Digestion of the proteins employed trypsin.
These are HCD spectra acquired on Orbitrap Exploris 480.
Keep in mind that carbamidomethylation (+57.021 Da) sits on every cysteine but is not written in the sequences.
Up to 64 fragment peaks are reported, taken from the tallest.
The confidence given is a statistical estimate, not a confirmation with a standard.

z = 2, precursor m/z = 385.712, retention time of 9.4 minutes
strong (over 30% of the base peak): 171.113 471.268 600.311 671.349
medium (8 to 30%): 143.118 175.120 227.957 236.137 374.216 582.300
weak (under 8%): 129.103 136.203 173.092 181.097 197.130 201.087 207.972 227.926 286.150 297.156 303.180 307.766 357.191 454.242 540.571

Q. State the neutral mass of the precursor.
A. 769.409 Da = 2 × (m/z − 1.00728).

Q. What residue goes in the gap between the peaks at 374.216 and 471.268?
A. Difference 97.052, in line with proline (P) (residue mass 97.053).

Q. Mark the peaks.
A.
175.120: y1
303.180: y2
374.216: y3
471.268: y4
236.137: y4(2+)
600.311: y5
671.349: y6
171.113: b2
286.150: y2-17
357.191: y3-17
454.242: y4-17
582.300: y5-18
143.118: a2
173.092: internal AE-28
201.087: internal AE
297.156: internal PAQ

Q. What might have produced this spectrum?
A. {"VAEPAQR": "99%"}

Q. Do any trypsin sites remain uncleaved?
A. None present.

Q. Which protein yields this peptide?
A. Copine-6 (Cpne6, Q9Z140, Mus musculus), residues 419 to 425.

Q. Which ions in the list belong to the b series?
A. b2.

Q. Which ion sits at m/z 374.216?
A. The ion y3 accounts for m/z 374.216: the last 3 residues (AQR), charge 1+.